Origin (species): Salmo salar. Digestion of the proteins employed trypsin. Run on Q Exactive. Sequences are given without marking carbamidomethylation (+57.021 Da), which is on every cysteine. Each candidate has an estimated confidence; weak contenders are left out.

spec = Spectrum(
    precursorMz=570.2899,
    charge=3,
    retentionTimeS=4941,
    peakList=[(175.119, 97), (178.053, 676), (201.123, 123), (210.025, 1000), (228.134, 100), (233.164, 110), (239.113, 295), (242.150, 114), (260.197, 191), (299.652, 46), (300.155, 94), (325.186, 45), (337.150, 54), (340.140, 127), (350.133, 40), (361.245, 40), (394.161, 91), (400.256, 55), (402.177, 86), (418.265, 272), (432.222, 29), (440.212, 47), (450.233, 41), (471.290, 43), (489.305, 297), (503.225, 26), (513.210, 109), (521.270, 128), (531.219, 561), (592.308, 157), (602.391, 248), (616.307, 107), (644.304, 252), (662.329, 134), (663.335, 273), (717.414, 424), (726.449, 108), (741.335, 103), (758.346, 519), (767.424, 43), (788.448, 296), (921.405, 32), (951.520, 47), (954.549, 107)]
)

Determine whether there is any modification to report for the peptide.
No reportable modification.

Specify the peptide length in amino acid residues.
15 residues.

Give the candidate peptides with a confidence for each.
HTYEINYADLAGTLK (confidence 99%)

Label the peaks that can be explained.
y4-NH3++ (201.12), IN internal (228.13), b2 (239.11), LAG internal (242.15), y2 (260.20), ADL internal (300.16), YAD internal (350.13), y3 (361.25), TYE internal (394.16), y4-H2O (400.26), b3 (402.18), y4 (418.27), y5-H2O (471.29), y5 (489.31), a4 (503.23), b4-H2O (513.21), b4 (531.22), y6 (602.39), a5 (616.31), b5 (644.30), y7 (717.41), b6 (758.35), y8 (788.45), b7 (921.41), y9 (951.52)

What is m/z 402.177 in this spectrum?
m/z 402.177 is identified as b3, representing the first 3 residues (HTY), charge 1+.